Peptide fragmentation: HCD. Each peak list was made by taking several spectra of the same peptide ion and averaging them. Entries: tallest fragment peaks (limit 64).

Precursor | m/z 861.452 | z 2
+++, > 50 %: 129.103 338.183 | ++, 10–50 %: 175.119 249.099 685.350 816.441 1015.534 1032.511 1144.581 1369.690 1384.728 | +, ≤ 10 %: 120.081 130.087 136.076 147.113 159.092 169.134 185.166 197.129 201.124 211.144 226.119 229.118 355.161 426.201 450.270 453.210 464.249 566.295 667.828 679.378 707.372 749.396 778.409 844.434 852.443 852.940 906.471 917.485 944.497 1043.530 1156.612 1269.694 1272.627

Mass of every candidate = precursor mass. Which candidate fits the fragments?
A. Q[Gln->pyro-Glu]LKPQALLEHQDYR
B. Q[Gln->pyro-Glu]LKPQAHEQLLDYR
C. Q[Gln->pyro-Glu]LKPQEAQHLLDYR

The answer is C.

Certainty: confident
Fragment assignments:
136.076 → Imm-Y
175.119 → y1
197.129 → a2
201.124 → internal LD-CO
226.119 → internal PQ
229.118 → internal LD
338.183 → y2
355.161 → internal PQE
426.201 → internal PQEA
450.270 → b4
453.210 → y3
566.295 → y4
679.378 → y5
685.350 → y11^2
707.372 → b6
749.396 → y12^2
778.409 → b7
816.441 → y6
852.443 → parent-H2O^2
852.940 → parent-NH3^2
906.471 → b8
944.497 → y7
1015.534 → y8
1043.530 → b9
1144.581 → y9
1156.612 → b10
1269.694 → b11
1272.627 → y10
1369.690 → y11
1384.728 → b12